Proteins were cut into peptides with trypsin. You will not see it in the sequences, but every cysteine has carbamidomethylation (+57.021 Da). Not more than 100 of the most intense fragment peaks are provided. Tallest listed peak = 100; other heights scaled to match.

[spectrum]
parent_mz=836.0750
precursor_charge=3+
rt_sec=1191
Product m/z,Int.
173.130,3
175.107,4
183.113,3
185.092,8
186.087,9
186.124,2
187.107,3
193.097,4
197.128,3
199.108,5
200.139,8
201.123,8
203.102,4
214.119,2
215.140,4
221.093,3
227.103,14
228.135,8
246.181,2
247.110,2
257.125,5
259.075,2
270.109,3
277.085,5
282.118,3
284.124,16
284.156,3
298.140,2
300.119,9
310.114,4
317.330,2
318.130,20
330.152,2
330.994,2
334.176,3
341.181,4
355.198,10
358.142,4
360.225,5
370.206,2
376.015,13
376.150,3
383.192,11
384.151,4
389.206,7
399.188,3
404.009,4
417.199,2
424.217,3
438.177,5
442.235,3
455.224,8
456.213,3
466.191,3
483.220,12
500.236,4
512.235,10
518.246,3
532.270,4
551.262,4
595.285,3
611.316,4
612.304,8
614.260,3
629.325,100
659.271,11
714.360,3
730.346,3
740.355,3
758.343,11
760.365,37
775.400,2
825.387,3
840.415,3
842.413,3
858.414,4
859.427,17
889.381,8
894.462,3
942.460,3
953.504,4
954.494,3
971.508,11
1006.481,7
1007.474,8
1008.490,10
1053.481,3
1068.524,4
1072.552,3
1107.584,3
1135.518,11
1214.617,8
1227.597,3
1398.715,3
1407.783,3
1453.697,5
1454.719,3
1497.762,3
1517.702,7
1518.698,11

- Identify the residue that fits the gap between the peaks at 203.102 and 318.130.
  The match is aspartate (D): gap 115.028, residue mass 115.027.

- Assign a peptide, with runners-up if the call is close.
  TTDVTGSITLPEGVEM(ox)VMPGDNVK
Est. probability: 99%
Other contenders: none

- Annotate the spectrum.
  [(173.130, "internal-VT-CO"), (175.107, "a2"), (183.113, "internal-VT-H2O"), (185.092, "b2-H2O"), (186.124, "internal-NV-CO"), (197.128, "internal-IT-H2O"), (199.108, "internal-PE-CO"), (201.123, "internal-VT"), (203.102, "b2"), (214.119, "internal-NV"), (215.140, "internal-IT"), (227.103, "internal-PE"), (246.181, "y2"), (247.110, "internal-M(ox)V"), (259.075, "internal-EM(ox)-H2O"), (270.109, "internal-PGD"), (277.085, "internal-EM(ox)"), (284.124, "internal-PEG"), (300.119, "b3-H2O"), (318.130, "b3"), (360.225, "y3"), (383.192, "internal-PEGV"), (384.151, "internal-PGDN"), (389.206, "a4"), (399.188, "b4-H2O"), (417.199, "b4"), (483.220, "internal-PGDNV"), (500.236, "b5-H2O"), (512.235, "internal-PEGVE"), (518.246, "b5"), (532.270, "y5"), (611.316, "y6-H2O"), (612.304, "y6-NH3"), (629.325, "y6"), (659.271, "internal-PEGVEM(ox)"), (760.365, "y7"), (842.413, "y8-NH3"), (858.414, "b9-H2O"), (859.427, "y8"), (971.508, "b10-H2O"), (1006.481, "y9"), (1135.518, "y10"), (1227.597, "y12-CH4SO"), (1453.697, "y14-CH4SO"), (1517.702, "y14"), (1518.698, "y14 M+1")]

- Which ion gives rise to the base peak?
  That peak, m/z 629.325, is y6: the last 6 residues (PGDNVK), charge 1+.